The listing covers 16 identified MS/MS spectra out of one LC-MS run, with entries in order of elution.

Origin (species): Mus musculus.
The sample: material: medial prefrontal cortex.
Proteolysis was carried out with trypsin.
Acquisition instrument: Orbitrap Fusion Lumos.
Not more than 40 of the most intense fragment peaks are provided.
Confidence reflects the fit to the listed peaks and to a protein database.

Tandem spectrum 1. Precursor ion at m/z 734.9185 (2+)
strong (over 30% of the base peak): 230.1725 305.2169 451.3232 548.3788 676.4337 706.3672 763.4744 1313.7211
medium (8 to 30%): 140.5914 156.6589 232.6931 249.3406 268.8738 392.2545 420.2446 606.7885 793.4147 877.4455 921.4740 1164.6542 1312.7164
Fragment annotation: 305.2169 [whole tag], 392.2545 [a1], 420.2446 [b1], 451.3232 [y1], 676.4337 [y3], 706.3672 [b4], 763.4744 [y4], 793.4147 [b5]
Ranked matches:
1) [+304.2071]-DTGQSPQK[+304.2071]: 95%

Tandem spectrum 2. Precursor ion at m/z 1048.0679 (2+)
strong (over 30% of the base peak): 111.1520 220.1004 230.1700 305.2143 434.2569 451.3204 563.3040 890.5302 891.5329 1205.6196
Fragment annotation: 305.2143 [whole tag], 434.2569 [b1], 451.3204 [y1], 563.3040 [b2], 890.5302 [y6], 1205.6196 [b10]
Ranked matches:
1) [+304.2071]-EEPASGSAATPAAAEK[+304.2071]: 90%

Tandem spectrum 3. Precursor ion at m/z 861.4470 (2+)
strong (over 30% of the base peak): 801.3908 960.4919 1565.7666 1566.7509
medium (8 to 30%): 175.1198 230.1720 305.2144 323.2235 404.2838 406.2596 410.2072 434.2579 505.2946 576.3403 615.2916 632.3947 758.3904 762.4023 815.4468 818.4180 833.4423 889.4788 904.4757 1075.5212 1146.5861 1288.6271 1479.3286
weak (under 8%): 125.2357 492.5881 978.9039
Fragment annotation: 175.1198 [y1], 305.2144 [whole tag], 406.2596 [a1], 410.2072 [PGPSA internal], 434.2579 [b1], 505.2946 [b2], 576.3403 [b3], 762.4023 [b5], 801.3908 [y8-NH3], 818.4180 [y8], 833.4423 [b6], 904.4757 [b7], 960.4919 [y10], 1075.5212 [y11], 1288.6271 [y14]
Ranked matches:
1) [+304.2071]-EAAADAAPGPSASFR: 99%

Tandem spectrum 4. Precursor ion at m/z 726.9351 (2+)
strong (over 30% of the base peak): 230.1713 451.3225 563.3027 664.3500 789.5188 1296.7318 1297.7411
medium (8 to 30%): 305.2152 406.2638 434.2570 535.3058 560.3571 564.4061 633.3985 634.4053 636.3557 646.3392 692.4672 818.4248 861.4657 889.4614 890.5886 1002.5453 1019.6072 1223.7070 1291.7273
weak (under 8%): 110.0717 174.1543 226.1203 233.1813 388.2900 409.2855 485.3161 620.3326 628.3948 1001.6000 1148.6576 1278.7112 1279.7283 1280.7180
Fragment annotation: 226.1203 [PGA internal], 305.2152 [whole tag], 406.2638 [a1], 434.2570 [b1], 451.3225 [y1], 535.3058 [a2], 563.3027 [b2], 564.4061 [y2], 636.3557 [a3], 646.3392 [b3-H2O], 664.3500 [b3], 692.4672 [y4], 789.5188 [y5], 818.4248 [b5], 861.4657 [a6], 889.4614 [b6], 1001.6000 [y7-H2O], 1002.5453 [b7], 1019.6072 [y7]
Ranked matches:
1) [+304.2071]-EETPGALK[+304.2071]: 99%

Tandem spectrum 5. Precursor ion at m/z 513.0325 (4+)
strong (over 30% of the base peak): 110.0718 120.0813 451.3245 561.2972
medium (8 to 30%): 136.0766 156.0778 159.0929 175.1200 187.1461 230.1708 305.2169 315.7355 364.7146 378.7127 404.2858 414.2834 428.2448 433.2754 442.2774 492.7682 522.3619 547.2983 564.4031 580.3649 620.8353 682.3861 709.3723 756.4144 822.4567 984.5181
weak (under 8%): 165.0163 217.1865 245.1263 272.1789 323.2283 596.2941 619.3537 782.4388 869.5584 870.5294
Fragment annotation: 110.0718 [imm. H], 120.0813 [imm. F], 159.0929 [imm. W], 305.2169 [whole tag], 378.7127 [b3++], 428.2448 [b4++], 433.2754 [b1], 451.3245 [y1], 492.7682 [b5++], 522.3619 [y2], 561.2972 [b6++], 619.3537 [b2], 682.3861 [y3], 756.4144 [b3], 984.5181 [b5]
Ranked matches:
1) [+304.2071]-QWHVEHFVC[+57.0215]AK[+304.2071]: 99%

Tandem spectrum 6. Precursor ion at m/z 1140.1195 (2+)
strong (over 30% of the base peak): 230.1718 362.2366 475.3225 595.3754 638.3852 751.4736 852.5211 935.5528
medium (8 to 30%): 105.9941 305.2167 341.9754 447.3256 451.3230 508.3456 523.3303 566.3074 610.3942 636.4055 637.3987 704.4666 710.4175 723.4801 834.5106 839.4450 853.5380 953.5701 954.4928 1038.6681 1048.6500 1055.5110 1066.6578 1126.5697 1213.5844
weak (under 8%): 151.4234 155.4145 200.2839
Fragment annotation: 305.2167 [whole tag], 362.2366 [b1], 447.3256 [a2], 451.3230 [y1], 475.3225 [b2], 508.3456 [y2], 595.3754 [y3], 610.3942 [a3], 638.3852 [b3], 710.4175 [y4], 723.4801 [a4], 751.4736 [b4], 834.5106 [b5-H2O], 839.4450 [y5], 852.5211 [b5], 935.5528 [b6-H2O], 953.5701 [b6], 954.4928 [y6], 1048.6500 [b7-H2O], 1055.5110 [y7], 1066.6578 [b7], 1126.5697 [y8], 1213.5844 [y9]
Ranked matches:
1) [+304.2071]-GLYLTTISATDEDSGK[+304.2071]: 99%

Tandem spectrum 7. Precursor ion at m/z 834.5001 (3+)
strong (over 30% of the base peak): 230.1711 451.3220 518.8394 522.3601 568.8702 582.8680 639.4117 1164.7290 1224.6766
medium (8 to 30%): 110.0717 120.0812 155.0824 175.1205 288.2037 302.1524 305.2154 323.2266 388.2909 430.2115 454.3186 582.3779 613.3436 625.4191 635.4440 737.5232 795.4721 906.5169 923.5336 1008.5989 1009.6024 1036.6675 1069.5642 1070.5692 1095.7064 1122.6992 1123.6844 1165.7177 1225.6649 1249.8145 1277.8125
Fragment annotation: 120.0812 [imm. F], 155.0824 [PG internal], 302.1524 [PGF internal], 305.2154 [whole tag], 430.2115 [PGFQ internal], 451.3220 [y1], 454.3186 [b3++], 518.8394 [b4++], 522.3601 [y2], 582.8680 [b5++], 635.4440 [y3], 639.4117 [b6++], 737.5232 [b1], 795.4721 [y4], 906.5169 [y5-NH3], 923.5336 [y5], 1036.6675 [b4], 1164.7290 [b5], 1224.6766 [y8], 1249.8145 [a6], 1277.8125 [b6]
Ranked matches:
1) [+304.2071]-K[+304.2071]GLEQIPGFQC[+57.0215]LAK[+304.2071]: 99%

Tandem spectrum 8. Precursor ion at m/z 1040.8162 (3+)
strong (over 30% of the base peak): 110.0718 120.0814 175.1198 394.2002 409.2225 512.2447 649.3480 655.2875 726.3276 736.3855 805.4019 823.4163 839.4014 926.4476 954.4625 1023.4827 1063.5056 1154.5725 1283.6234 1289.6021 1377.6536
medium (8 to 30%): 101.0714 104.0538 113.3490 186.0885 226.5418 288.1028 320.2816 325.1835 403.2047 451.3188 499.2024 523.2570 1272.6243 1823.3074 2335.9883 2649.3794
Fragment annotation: 101.0714 [imm. Q], 104.0538 [imm. M], 110.0718 [imm. H], 120.0814 [imm. F], 175.1198 [y1], 186.0885 [GQ internal], 403.2047 [SLAM internal], 409.2225 [y3], 523.2570 [y9-H2O++], 649.3480 [b3], 655.2875 [y5], 726.3276 [y6], 736.3855 [b4], 805.4019 [b5-H2O], 823.4163 [b5], 839.4014 [y7], 926.4476 [y8], 954.4625 [b6], 1023.4827 [b7-H2O], 1063.5056 [y9], 1154.5725 [b8], 1283.6234 [b9], 1289.6021 [y11]
Ranked matches:
1) [+304.2071]-SEQSSMSIEFGQESPEHSLAMDFSR: 99%

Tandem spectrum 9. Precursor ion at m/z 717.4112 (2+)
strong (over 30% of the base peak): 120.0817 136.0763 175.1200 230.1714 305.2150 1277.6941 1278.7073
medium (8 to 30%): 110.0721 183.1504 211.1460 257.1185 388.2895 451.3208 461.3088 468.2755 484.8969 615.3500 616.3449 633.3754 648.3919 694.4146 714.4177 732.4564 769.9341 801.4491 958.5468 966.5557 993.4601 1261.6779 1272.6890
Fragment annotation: 120.0817 [imm. F], 136.0763 [imm. Y], 175.1200 [y1], 305.2150 [whole tag], 468.2755 [b1], 615.3500 [b2], 616.3449 [y5-NH3], 633.3754 [y5], 714.4177 [b3], 801.4491 [b4]
Ranked matches:
1) [+304.2071]-YFVSPTLFR: 99%

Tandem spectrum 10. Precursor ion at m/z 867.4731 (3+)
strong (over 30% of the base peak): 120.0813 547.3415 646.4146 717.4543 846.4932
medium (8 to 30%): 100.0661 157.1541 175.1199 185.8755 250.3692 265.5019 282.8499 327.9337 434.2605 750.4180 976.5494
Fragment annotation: 120.0813 [imm. F], 175.1199 [y1], 434.2605 [b1], 547.3415 [b2], 646.4146 [b3], 717.4543 [b4], 846.4932 [b5], 976.5494 [y9]
Ranked matches:
1) [+304.2071]-ELVAEFTLTDNSANTTTSLLR: 90%

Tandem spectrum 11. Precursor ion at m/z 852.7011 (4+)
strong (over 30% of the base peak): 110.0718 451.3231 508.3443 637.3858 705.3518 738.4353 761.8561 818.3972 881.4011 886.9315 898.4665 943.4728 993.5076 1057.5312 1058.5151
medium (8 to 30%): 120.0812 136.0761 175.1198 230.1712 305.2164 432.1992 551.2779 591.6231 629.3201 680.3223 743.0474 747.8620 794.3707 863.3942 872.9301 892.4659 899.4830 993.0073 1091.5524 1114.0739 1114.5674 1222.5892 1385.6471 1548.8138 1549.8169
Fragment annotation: 110.0718 [imm. H], 136.0761 [imm. Y], 305.2164 [whole tag], 451.3231 [y1], 508.3443 [y2], 551.2779 [b2], 591.6231 [b12+++], 629.3201 [b13+++], 637.3858 [y3], 680.3223 [b3], 705.3518 [b15+++], 738.4353 [y4], 743.0474 [b16+++], 761.8561 [b10++], 794.3707 [b4], 818.3972 [b11++], 863.3942 [b5-H2O], 881.4011 [b5], 886.9315 [b12++], 898.4665 [y5], 943.4728 [b13++], 993.0073 [b14++], 993.5076 [b14++ M+1], 1057.5312 [b15++], 1091.5524 [b7], 1114.0739 [b16++], 1114.5674 [b16++ M+1], 1222.5892 [b8], 1385.6471 [b9]
Ranked matches:
1) [+304.2071]-MDENSPLMYHIHLVELLAVC[+57.0215]TEGK[+304.2071]: 99%

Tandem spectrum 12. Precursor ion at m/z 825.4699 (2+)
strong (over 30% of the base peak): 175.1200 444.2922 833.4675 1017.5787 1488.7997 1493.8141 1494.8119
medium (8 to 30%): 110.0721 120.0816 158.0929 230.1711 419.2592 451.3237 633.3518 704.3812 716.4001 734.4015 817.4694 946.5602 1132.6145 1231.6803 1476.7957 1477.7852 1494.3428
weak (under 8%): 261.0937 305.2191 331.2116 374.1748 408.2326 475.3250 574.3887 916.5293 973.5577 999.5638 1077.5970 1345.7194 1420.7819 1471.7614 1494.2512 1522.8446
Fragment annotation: 158.0929 [y1-NH3], 175.1200 [y1], 261.0937 [ME internal], 331.2116 [y3], 374.1748 [LME internal], 419.2592 [b1], 444.2922 [y4], 633.3518 [b3], 704.3812 [y6], 716.4001 [b4-H2O], 734.4015 [b4], 817.4694 [y7], 833.4675 [b5], 916.5293 [y8], 946.5602 [b6], 999.5638 [y9-H2O], 1017.5787 [y9], 1077.5970 [b7], 1132.6145 [y10], 1231.6803 [y11]
Ranked matches:
1) [+304.2071]-NVDTVLMELGVR: 99%

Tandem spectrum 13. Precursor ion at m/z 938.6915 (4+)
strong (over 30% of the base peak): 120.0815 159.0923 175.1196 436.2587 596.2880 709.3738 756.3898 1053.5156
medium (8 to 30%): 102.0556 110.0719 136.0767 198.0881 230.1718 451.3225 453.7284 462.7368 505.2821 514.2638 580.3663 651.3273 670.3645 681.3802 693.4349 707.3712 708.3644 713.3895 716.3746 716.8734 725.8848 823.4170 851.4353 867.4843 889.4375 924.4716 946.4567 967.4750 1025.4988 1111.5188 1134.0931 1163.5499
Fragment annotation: 102.0556 [imm. E], 120.0815 [imm. F], 159.0923 [imm. W], 175.1196 [y1], 436.2587 [b1], 514.2638 [y4-H2O], 596.2880 [b2], 670.3645 [y5-H2O], 681.3802 [a3], 709.3738 [b3], 716.3746 [y11-H2O++], 716.8734 [y11-NH3++], 823.4170 [b4], 924.4716 [b5], 967.4750 [y16-NH3++], 1053.5156 [b6], 1163.5499 [y9-NH3]
Ranked matches:
1) [+304.2071]-MC[+57.0215]INTEWGAFGDDGSLEDIRTEFDRELDR: 90%

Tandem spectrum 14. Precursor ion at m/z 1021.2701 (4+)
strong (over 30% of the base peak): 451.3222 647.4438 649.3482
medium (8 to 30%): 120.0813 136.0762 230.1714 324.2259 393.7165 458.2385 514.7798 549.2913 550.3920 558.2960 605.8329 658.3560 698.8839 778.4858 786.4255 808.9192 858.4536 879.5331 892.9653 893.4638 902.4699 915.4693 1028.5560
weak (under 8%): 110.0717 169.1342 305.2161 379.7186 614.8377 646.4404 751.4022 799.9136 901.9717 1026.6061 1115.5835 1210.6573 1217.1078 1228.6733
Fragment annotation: 110.0717 [imm. H], 120.0813 [imm. F], 136.0762 [imm. Y], 305.2161 [whole tag], 324.2259 [y3++], 393.7165 [b4++], 451.3222 [y1], 458.2385 [b5++], 514.7798 [b6++], 549.2913 [b7-H2O++], 550.3920 [y2], 558.2960 [b7++], 605.8329 [b8-H2O++], 614.8377 [b8++], 647.4438 [y3], 649.3482 [b9-H2O++], 658.3560 [b9++], 698.8839 [b10-H2O++], 751.4022 [b11++], 778.4858 [y4], 786.4255 [b4], 799.9136 [b12-H2O++], 808.9192 [b12++], 858.4536 [b13++], 879.5331 [y5], 892.9653 [b14-H2O++], 893.4638 [b14-H2O++ M+1], 901.9717 [b14++], 902.4699 [b14++ M+1], 915.4693 [b5], 1026.6061 [y6], 1028.5560 [b6], 1115.5835 [b7], 1210.6573 [b8-H2O], 1228.6733 [b8]
Ranked matches:
1) [+304.2071]-ASWHELSISVSDVSLSDEGQYTC[+57.0215]SLFTMPVK[+304.2071]: 99%

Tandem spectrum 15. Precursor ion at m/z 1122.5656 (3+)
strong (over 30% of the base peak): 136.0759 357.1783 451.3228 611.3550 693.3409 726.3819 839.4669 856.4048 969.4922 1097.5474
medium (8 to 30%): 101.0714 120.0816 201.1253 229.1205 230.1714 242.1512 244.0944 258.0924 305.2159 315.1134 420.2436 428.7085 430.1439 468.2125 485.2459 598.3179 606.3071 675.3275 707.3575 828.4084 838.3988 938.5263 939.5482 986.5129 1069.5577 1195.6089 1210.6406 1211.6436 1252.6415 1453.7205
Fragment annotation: 101.0714 [imm. Q], 120.0816 [imm. F], 136.0759 [imm. Y], 201.1253 [DL-CO internal], 229.1205 [DL internal], 242.1512 [LQ internal], 244.0944 [QD internal], 258.0924 [PC[+57.0215] internal], 305.2159 [whole tag], 315.1134 [GPC[+57.0215] internal], 357.1783 [LQD internal], 420.2436 [b1], 430.1439 [DGPC[+57.0215] internal], 451.3228 [y1], 598.3179 [y7++], 606.3071 [b3], 611.3550 [y2], 675.3275 [b4-H2O], 693.3409 [b4], 726.3819 [y3], 828.4084 [a5], 838.3988 [b5-H2O], 839.4669 [y4], 856.4048 [b5], 938.5263 [y5], 969.4922 [b6], 1069.5577 [a7], 1097.5474 [b7], 1195.6089 [y7], 1210.6406 [b8], 1211.6436 [b8 M+1], 1252.6415 [y8], 1453.7205 [b10]
Ranked matches:
1) [+304.2071]-DGESYLQLQDLLDGFDGPC[+57.0215]VLDC[+57.0215]K[+304.2071]: 99%

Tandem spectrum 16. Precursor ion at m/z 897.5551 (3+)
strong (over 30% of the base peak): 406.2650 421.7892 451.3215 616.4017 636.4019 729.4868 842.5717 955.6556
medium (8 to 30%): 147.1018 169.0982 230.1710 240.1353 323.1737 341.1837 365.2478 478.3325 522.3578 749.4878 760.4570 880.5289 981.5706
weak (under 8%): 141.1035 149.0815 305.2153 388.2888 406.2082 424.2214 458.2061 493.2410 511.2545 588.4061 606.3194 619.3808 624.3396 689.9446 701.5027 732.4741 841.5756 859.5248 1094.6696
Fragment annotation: 141.1035 [PA-CO internal], 169.0982 [PA internal], 240.1353 [PAA internal], 305.2153 [whole tag], 341.1837 [PAAT internal], 406.2650 [b1], 451.3215 [y1], 522.3578 [y2], 588.4061 [a3], 616.4017 [b3], 619.3808 [y3-NH3], 636.4019 [y3], 729.4868 [b4], 749.4878 [y4], 842.5717 [b5], 880.5289 [y5], 955.6556 [b6], 981.5706 [y6], 1094.6696 [y7]
Ranked matches:
1) [+304.2071]-TPIIIIPAATTSLITMLNAK[+304.2071]: 99%